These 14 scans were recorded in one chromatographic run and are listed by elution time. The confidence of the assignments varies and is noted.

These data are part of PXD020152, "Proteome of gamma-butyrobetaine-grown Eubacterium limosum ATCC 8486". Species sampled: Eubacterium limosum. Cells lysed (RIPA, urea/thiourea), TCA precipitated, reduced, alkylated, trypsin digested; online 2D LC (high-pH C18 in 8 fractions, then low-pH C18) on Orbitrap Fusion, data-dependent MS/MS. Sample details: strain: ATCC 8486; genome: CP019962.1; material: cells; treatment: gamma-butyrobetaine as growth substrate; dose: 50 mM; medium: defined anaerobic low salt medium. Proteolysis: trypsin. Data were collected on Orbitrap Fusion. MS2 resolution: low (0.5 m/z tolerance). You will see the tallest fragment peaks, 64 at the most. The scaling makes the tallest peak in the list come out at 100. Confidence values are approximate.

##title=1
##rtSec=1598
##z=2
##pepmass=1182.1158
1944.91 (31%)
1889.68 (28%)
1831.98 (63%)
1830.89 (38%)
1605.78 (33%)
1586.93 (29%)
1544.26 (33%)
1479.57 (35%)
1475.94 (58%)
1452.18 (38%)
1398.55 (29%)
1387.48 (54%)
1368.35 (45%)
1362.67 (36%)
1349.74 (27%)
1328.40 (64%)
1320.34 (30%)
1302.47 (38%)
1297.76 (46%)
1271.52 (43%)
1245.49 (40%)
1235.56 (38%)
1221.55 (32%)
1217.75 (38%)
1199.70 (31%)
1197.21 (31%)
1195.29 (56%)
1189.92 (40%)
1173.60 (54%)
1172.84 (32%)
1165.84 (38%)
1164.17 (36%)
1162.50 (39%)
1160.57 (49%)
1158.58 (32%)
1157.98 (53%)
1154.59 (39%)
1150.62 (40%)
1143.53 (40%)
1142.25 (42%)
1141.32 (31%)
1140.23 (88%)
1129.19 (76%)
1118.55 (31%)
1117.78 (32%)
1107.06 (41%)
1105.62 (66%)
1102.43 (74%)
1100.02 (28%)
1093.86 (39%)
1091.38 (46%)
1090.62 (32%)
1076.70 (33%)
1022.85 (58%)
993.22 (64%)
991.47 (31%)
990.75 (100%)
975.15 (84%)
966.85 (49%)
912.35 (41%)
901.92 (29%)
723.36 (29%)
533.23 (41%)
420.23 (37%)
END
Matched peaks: 420.23: y4 | 533.23: y5 +I | 1105.62: y10 | 1362.67: y12 +KE | 1475.94: y13 +L | 975.15: y17^2 | 1387.48: b12 | 1830.89: b16 | 1586.93: y14-H2O | 1100.02: b20-H2O^2 | 1172.84: precursor-H2O^2
Peptide candidates:
  IVSDTKDELKEEETNVITTAK: 90%
Theoretical neutral mass: 2362.2115 Da
Error: +2.3 ppm
Cleavages seen: 7 of 20

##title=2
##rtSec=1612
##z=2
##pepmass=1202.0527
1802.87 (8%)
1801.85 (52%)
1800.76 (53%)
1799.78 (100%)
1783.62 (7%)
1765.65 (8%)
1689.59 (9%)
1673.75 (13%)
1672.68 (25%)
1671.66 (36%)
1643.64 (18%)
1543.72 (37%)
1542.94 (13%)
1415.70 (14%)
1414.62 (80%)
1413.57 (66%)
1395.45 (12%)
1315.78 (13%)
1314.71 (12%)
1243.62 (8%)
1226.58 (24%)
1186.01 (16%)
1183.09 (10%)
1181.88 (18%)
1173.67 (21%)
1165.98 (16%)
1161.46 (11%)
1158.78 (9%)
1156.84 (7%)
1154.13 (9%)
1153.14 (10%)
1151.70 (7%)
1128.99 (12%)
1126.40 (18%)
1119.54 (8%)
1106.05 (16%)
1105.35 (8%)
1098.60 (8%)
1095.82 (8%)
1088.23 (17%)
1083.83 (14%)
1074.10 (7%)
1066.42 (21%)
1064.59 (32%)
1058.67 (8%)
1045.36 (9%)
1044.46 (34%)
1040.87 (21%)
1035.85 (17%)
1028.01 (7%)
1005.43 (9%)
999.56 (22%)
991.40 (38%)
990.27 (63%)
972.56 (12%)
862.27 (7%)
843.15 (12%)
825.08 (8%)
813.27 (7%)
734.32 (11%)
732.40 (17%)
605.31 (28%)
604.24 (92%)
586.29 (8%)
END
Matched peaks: 604.24: y5 | 732.40: y6 +Q | 990.27: y8 +EE | 1044.46: y18^2 | 1151.70: y20^2 +LT | 999.56: b9 | 1243.62: b11 +DE | 1314.71: b12 +A | 1413.57: b13 +V | 1671.66: b15 +EE | 1799.78: b16 +Q | 1226.58: b11-NH3 | 1119.54: b20-H2O^2 | 1643.64: y14-H2O or a15 | 605.31: y5 isotope | 991.40: y8 isotope | 1672.68: b15 isotope | 1800.76: b16 isotope
Peptide candidates:
  TLTPISEEKDEAVEEQPTEEE: 99%
Theoretical neutral mass: 2402.0860 Da
Error: +2.0 ppm
Cleavages seen: 8 of 20

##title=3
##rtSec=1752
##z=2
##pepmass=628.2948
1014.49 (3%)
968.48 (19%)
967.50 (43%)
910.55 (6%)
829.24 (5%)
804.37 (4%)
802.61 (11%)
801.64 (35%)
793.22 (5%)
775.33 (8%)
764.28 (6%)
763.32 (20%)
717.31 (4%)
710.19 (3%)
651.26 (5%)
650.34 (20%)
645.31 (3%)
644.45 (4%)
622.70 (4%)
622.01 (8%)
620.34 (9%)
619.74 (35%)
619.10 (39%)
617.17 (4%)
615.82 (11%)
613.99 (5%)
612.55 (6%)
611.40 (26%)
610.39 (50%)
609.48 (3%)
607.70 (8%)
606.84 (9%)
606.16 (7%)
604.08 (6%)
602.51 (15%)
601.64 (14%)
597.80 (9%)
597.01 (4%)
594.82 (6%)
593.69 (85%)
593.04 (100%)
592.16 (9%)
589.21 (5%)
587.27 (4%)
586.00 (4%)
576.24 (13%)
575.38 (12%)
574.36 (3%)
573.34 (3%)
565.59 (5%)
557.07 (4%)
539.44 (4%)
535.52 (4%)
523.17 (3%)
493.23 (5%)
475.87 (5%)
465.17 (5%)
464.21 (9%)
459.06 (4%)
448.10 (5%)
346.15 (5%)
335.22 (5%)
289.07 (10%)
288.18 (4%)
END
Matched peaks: 335.22: y3 +STK | 464.21: y4 +E | 650.34: y5 +W | 763.32: y6 +I | 910.55: y7 +F | 967.50: y8 +G | 289.07: b2 +C[Carbamidomethyl]Q | 346.15: b3 +G | 493.23: b4 +F | 606.16: b5 +I | 589.21: b5-NH3 | 775.33: b6-NH3 | 619.10: precursor-H2O^2 | 651.26: y5 isotope | 764.28: y6 isotope | 968.48: y8 isotope
Peptide candidates:
  C[Carbamidomethyl]QGFIWESTK: 99%
Theoretical neutral mass: 1254.5703 Da
Error: +3.8 ppm
Cleavages seen: 6 of 9

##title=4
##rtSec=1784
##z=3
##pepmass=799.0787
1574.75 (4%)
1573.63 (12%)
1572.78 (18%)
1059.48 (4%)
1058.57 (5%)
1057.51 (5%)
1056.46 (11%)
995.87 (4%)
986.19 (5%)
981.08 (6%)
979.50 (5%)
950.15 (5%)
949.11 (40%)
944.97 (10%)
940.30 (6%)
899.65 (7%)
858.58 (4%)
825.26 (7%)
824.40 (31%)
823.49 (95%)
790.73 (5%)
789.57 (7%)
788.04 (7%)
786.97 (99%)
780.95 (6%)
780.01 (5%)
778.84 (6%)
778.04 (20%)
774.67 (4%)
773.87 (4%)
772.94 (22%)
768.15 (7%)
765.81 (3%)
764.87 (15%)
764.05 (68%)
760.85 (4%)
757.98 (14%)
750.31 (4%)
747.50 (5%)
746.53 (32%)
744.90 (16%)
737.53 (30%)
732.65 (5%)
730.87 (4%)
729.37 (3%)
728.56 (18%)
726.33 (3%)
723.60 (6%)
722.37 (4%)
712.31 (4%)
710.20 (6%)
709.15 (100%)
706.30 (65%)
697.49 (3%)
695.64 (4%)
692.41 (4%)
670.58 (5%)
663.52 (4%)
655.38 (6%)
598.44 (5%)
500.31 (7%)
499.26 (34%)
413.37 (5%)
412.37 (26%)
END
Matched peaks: 499.26: y5 | 598.44: y6 +V | 655.38: y7 +G | 726.33: y8 +A | 823.49: y9 +P | 412.37: y9^2 | 979.50: y11 +GV | 670.58: y14^2 +SC[Carbamidomethyl]I | 1056.46: b12 | 709.15: b15^2 +SC[Carbamidomethyl]I | 737.53: b16^2 +G | 1572.78: b17 +V | 786.97: b17^2 | 899.65: b20^2 +PAG | 949.11: b21^2 +V | 728.56: b16-H2O^2 | 778.04: b17-H2O^2 | 500.31: y5 isotope | 824.40: y9 isotope | 1057.51: b12 isotope | 1573.63: b17 isotope
Peptide candidates:
  GAGVQGTQNGSVSC[Carbamidomethyl]IGVPAGVPGGIR: 90%
Theoretical neutral mass: 2394.2074 Da
Error: +2.9 ppm
Cleavages seen: 8 of 25

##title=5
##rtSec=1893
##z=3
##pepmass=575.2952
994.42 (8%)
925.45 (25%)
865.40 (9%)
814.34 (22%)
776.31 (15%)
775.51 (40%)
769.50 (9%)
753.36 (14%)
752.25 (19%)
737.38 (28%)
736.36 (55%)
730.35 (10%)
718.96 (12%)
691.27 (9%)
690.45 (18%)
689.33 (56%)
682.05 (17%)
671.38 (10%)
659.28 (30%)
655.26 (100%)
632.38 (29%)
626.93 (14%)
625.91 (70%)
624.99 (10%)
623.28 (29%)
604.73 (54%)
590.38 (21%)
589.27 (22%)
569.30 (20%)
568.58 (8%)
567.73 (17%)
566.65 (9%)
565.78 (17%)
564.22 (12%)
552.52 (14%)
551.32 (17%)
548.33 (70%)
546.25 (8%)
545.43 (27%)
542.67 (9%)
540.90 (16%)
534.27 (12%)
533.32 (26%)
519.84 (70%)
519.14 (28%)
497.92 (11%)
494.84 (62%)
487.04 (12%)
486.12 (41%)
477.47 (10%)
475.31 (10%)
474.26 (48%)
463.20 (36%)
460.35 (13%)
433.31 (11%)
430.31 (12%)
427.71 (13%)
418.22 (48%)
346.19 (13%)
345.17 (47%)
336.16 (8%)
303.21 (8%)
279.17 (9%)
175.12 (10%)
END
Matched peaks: 175.12: y1 +R | 345.17: y3 +GI | 474.26: y4 +E | 659.28: y6 +NA | 730.35: y7 +A | 430.31: y8^2 +E | 494.84: y9^2 +E | 551.32: y10^2 +I | 689.33: y12^2 +LY | 460.35: b4 | 623.28: b5 +Y | 736.36: b6 +I | 865.40: b7 +E | 433.31: b7^2 | 994.42: b8 +E | 497.92: b8^2 | 533.32: b9^2 +A | 625.91: b11^2 +NA | 718.96: b13^2 +EG | 775.51: b14^2 +I | 569.30: precursor-H2O^3 | 475.31: y4 isotope | 737.38: b6 isotope
Peptide candidates:
  FAQLYIEEANAEGIR: 99%
Theoretical neutral mass: 1722.8577 Da
Error: +3.5 ppm
Cleavages seen: 11 of 14

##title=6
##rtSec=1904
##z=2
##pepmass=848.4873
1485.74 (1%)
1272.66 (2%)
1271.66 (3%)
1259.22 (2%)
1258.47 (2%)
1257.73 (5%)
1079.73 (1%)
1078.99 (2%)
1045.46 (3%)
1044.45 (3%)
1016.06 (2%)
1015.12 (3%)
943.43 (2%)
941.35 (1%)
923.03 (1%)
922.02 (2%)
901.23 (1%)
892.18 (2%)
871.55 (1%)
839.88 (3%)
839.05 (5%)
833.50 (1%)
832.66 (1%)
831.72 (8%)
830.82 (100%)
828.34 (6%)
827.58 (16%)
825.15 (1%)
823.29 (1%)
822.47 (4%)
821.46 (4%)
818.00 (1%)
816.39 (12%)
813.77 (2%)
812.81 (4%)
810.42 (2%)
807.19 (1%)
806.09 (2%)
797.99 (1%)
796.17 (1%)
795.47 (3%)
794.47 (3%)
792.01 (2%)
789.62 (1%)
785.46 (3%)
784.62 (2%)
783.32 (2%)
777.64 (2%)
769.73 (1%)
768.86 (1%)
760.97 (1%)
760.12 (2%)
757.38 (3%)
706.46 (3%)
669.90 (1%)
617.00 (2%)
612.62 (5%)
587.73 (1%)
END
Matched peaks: 757.38: y8 | 943.43: y10 +SV | 1044.45: y11 +T | 1271.66: y13 +NI | 822.47: b8-H2O | 823.29: b8-H2O isotope | 1272.66: y13 isotope
Peptide candidates:
  IPTINITSVGQSGPLAK: 90%
Theoretical neutral mass: 1694.9567 Da
Error: +2.0 ppm
Cleavages seen: 4 of 16

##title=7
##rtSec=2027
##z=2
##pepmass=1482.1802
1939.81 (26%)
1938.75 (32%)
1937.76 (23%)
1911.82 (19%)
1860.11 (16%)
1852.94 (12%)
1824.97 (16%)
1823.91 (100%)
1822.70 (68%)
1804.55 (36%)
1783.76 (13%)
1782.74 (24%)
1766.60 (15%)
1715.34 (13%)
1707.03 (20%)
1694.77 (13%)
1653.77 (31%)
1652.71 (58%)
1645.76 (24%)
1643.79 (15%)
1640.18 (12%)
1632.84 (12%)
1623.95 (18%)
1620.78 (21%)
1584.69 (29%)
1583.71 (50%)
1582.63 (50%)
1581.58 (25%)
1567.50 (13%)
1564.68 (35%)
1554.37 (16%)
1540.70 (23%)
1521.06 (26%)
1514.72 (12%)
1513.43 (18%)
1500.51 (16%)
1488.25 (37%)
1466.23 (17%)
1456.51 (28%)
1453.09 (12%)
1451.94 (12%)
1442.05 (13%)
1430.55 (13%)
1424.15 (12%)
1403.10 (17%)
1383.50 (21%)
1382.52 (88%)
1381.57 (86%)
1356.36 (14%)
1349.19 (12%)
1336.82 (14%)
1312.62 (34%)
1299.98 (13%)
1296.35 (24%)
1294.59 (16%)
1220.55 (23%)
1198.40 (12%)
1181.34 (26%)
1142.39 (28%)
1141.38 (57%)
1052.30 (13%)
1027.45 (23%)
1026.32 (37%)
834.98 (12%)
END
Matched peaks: 1052.30: y9 | 1294.59: y11 +LE | 1381.57: y12 +S | 1581.58: y14 +TV | 1652.71: y15 +A | 1822.70: y17 +GI | 1937.76: y18 +D | 1026.32: b9 | 1141.38: b10 +D | 1198.40: b11 +G | 1382.52: b13 +IA | 1582.63: b15 +TV | 1782.74: b17 +SL | 1911.82: b18 +E | 1181.34: b11-NH3 | 1564.68: y14-NH3 or b15-H2O | 1027.45: b9 isotope | 1142.39: b10 isotope | 1383.50: b13 isotope | 1583.71: b15 isotope | 1653.77: y15 isotope | 1783.76: b17 isotope | 1938.75: y18 isotope
Peptide candidates:
  KMESANYSDDGIATVSLEEFTNVDEAK: 90%
Theoretical neutral mass: 2962.3390 Da
Error: +2.3 ppm
Cleavages seen: 9 of 26

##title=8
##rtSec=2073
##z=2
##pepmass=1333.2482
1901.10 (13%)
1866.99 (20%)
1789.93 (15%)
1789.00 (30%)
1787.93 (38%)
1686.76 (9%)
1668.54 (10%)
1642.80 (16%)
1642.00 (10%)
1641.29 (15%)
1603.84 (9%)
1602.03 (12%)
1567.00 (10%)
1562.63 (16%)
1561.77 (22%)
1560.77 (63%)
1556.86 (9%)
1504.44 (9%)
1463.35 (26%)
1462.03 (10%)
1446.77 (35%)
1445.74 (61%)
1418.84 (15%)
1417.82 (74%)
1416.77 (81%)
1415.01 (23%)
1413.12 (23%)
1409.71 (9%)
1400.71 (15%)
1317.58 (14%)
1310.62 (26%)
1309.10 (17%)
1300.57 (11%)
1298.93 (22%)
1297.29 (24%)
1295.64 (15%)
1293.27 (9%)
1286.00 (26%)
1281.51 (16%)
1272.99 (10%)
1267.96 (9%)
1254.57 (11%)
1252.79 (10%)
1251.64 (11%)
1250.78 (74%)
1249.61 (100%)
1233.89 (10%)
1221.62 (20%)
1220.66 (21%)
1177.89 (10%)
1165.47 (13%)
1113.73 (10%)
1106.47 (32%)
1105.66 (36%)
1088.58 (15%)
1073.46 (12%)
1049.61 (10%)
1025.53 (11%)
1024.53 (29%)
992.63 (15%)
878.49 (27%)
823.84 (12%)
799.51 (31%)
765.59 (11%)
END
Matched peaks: 799.51: y7 | 1024.53: y9 +PQ | 1249.61: y11 +PQ | 1445.74: y13 +PV | 1560.77: y14 +D | 1787.93: y16 +NI | 1901.10: y17 +I | 1113.73: y20^2 +EPV | 1177.89: y21^2 +Q | 878.49: b8 | 992.63: b9 +N | 1105.66: b10 +I | 1220.66: b11 +D | 1317.58: b12 +P | 1416.77: b13 +V | 1642.00: b15 +PQ | 1866.99: b17 +PQ | 1088.58: b10-NH3 | 1025.53: y9 isotope | 1106.47: b10 isotope | 1221.62: b11 isotope | 1250.78: y11 isotope | 1417.82: b13 isotope | 1446.77: y13 isotope | 1561.77: y14 isotope | 1789.00: y16 isotope
Peptide candidates:
  VVIQEPVINIDPVPQPQPVVVEEK: 99%
Theoretical neutral mass: 2664.4738 Da
Error: +3.0 ppm
Cleavages seen: 11 of 23

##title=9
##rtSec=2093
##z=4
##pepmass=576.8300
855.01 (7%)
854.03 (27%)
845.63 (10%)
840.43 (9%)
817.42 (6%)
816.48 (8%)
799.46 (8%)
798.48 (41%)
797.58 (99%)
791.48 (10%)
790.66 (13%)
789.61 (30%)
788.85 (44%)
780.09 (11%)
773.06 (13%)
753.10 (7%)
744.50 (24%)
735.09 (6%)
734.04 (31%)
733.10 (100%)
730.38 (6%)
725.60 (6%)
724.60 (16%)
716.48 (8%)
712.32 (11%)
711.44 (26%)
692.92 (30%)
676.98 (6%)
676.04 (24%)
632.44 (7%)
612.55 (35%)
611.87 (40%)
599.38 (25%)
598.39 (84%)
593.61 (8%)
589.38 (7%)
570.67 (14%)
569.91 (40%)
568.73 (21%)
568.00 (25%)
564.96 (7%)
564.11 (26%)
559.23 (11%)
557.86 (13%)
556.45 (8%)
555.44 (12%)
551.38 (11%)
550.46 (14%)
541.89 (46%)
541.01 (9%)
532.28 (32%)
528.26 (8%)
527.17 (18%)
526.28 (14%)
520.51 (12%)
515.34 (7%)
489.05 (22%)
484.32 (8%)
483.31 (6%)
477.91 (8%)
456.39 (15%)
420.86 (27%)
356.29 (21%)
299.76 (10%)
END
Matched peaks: 484.32: y4 | 555.44: y5 +A | 611.87: y12^2 | 676.04: y13^2 +Q | 733.10: y14^2 +N | 797.58: y15^2 +E | 532.28: y15^3 | 854.03: y16^2 +L | 569.91: y16^3 | 456.39: b4 | 527.17: b5 +A | 598.39: b6 +A | 299.76: b6^2 | 711.44: b7 +L | 356.29: b7^2 | 840.43: b8 +E | 420.86: b8^2 | 477.91: b9^2 +N | 541.89: b10^2 +Q | 528.26: b5 isotope | 599.38: b6 isotope | 712.32: b7 isotope
Peptide candidates:
  KVIDAALENQAAIDALIASHLK: 99%
Theoretical neutral mass: 2303.2849 Da
Error: +2.6 ppm
Cleavages seen: 9 of 21

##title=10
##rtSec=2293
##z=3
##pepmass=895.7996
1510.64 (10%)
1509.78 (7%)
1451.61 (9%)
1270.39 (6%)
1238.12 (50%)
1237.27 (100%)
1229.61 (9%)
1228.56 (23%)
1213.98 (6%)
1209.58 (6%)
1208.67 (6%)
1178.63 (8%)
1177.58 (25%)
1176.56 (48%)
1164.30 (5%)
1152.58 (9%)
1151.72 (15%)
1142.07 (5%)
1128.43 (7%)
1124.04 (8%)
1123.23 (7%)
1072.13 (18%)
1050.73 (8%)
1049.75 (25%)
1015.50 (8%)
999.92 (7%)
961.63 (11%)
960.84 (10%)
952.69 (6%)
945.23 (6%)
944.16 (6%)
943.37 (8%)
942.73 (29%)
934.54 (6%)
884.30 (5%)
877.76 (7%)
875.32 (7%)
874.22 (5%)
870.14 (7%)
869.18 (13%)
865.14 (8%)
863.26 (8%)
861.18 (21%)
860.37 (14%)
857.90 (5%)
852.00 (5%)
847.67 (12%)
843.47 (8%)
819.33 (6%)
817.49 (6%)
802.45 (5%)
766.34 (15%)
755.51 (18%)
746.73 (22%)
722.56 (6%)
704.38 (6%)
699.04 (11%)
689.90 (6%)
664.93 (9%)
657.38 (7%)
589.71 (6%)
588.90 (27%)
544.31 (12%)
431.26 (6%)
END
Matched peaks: 704.38: y6 | 1176.56: y10 | 588.90: y10^2 | 942.73: y16^2 | 999.92: y17^2 +D | 1049.75: y18^2 +V | 1123.23: y19^2 +F | 1151.72: y20^2 +G | 1208.67: y21^2 +N | 1237.27: y22^2 +G | 802.45: b8 | 699.04: b13^2 | 1509.78: b14 +I | 755.51: b14^2 | 1270.39: b23^2 | 689.90: b13-H2O^2 | 746.73: b14-H2O^2 or b14-NH3^2 | 1177.58: y10 isotope
Peptide candidates:
  VIGNGFVDIHTQDIPFDISDLEIK: 99%
Theoretical neutral mass: 2684.3697 Da
Error: +2.7 ppm
Cleavages seen: 11 of 23

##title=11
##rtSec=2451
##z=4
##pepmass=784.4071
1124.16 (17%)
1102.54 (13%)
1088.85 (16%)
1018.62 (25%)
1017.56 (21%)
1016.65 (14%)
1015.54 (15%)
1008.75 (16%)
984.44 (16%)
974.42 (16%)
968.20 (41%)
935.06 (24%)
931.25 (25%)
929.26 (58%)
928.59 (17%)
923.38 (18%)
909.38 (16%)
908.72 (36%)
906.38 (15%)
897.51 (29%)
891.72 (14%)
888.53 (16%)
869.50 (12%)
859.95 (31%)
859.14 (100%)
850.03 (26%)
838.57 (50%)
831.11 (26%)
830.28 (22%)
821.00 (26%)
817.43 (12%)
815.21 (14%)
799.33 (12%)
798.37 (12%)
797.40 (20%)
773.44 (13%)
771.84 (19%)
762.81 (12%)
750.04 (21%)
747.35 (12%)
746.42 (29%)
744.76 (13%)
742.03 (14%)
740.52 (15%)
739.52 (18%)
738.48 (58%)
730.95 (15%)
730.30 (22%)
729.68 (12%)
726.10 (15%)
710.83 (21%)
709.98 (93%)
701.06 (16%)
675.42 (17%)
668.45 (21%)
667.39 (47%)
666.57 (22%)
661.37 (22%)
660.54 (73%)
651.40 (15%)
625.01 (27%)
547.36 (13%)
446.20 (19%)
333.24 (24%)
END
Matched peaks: 333.24: y3 +VSK | 446.20: y4 +L | 547.36: y5 +T | 675.42: y6 +Q | 746.42: y7 +A | 817.43: y8 +A | 888.53: y9 +A | 730.30: y15^2 | 859.14: y18^2 +GVT | 908.72: y19^2 +V | 1008.75: y21^2 +EA | 660.54: b12^2 | 709.98: b13^2 +V | 738.48: b14^2 +G | 838.57: b16^2 +VT | 931.25: b18^2 +NA | 974.42: b19^2 +S | 1088.85: b21^2 +EV | 1124.16: b22^2 +A | 1102.54: b10-NH3 | 747.35: y7 isotope
Peptide candidates:
  QIAPNYGFEVEAVGVTNASEVAAAAQTLVSK: 90%
Theoretical neutral mass: 3133.5932 Da
Error: +2.0 ppm
Cleavages seen: 15 of 30

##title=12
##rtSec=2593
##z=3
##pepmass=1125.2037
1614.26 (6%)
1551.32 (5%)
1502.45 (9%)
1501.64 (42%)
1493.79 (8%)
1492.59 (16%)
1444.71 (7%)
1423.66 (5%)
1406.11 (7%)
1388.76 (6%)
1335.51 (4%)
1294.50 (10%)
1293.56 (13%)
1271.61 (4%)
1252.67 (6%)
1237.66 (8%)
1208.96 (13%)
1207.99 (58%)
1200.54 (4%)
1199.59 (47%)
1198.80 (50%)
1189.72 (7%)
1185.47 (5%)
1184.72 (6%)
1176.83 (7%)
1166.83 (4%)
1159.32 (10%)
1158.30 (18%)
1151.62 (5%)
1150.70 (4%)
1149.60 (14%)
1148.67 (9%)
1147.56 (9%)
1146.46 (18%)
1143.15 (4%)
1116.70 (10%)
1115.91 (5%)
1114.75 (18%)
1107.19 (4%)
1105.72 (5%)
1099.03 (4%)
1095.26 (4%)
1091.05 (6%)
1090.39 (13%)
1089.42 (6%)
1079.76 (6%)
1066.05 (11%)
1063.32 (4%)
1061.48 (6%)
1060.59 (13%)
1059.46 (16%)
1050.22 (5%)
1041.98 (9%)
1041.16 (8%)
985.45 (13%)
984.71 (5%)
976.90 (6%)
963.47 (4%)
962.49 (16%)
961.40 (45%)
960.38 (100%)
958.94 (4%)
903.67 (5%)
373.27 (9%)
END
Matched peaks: 373.27: y3 +PEK | 960.38: y8 | 1059.46: y9 +V | 1146.46: y10 +S | 1293.56: y11 +F | 1237.66: b10 | 1041.16: b17^2 | 1114.75: b18^2 +F | 1158.30: b19^2 +S | 1207.99: b20^2 +V | 1444.71: b24^2 | 1501.64: b25^2 +L | 1198.80: b20-H2O^2 | 1492.59: b25-H2O^2 or b25-NH3^2 | 961.40: y8 isotope | 1060.59: y9 isotope | 1147.56: y10 isotope | 1294.50: y11 isotope
Peptide candidates:
  ETYMHYLLDAPVEEIFEFSVPDFDLPEK: 90%
Theoretical neutral mass: 3372.5788 Da
Error: +3.1 ppm
Cleavages seen: 7 of 27

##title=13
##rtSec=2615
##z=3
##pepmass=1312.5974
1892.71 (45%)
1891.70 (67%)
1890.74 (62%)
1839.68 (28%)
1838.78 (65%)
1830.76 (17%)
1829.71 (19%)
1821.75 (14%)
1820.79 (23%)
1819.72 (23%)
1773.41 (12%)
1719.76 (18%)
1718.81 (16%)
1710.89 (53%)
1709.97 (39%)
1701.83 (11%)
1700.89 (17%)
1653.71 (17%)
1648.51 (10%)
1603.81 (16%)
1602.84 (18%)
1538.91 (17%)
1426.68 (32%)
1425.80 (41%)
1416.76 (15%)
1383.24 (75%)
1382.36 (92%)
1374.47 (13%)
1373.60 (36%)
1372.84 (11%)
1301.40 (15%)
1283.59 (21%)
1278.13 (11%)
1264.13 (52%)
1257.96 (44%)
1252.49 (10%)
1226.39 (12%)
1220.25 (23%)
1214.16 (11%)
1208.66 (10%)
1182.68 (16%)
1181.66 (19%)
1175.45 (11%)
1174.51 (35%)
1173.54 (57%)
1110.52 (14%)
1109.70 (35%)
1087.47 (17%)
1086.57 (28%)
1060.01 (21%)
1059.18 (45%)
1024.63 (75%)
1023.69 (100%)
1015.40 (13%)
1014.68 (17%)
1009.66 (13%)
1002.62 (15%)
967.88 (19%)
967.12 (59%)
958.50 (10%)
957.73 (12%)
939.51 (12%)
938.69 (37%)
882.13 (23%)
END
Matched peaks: 1086.57: y11 | 1173.54: y12 +S | 1301.40: y13 +Q | 1372.84: y14 +A | 1718.81: y18 | 1819.72: y19 +T | 1890.74: y20 +A | 882.13: b15^2 | 938.69: b16^2 +L | 967.12: b17^2 +G | 1023.69: b18^2 +I | 1059.18: b19^2 +A | 1109.70: b20^2 +T | 1181.66: b22^2 +GS | 1382.36: b26^2 | 1425.80: b27^2 +S | 1538.91: b29^2 +PE | 1602.84: b31^2 +GA | 1709.97: b33^2 +TI | 1283.59: y13-H2O | 1416.76: b27-H2O^2 | 1700.89: b33-H2O^2 or y18-H2O | 1838.78: y36^2 or b36^2 | 1087.47: y11 isotope | 1174.51: y12 isotope | 1719.76: y18 isotope | 1820.79: y19 isotope | 1891.70: y20 isotope
Peptide candidates:
  LFEDGAEEVHEMMEDLGIATGSSDAQSPEGATIGSLIE: 90%
Theoretical neutral mass: 3934.7612 Da
Error: +2.3 ppm
Cleavages seen: 14 of 37

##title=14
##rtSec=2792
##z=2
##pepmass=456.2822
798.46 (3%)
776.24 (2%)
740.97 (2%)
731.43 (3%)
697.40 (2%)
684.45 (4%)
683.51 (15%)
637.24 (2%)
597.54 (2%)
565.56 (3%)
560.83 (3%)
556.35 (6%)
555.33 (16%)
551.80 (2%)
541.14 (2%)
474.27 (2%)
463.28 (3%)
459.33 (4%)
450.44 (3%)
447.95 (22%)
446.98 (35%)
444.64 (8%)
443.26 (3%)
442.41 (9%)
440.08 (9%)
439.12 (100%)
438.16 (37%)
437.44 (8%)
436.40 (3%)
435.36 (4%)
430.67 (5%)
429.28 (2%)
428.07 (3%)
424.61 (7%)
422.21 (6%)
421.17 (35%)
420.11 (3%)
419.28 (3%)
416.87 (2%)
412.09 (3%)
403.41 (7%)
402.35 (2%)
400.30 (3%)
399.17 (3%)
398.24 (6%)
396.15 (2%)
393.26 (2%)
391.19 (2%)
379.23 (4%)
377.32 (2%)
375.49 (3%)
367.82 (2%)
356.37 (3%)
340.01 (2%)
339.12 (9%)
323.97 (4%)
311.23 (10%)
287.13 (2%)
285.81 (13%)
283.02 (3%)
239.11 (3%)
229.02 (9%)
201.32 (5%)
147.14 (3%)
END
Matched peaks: 147.14: y1 +K | 439.12: b4 | 555.33: y5-NH3 | 421.17: b4-H2O | 446.98: precursor-H2O^2 | 422.21: b4-H2O isotope | 440.08: b4 isotope | 556.35: y5-NH3 isotope
Peptide candidates:
  ELPVNVIK: 55%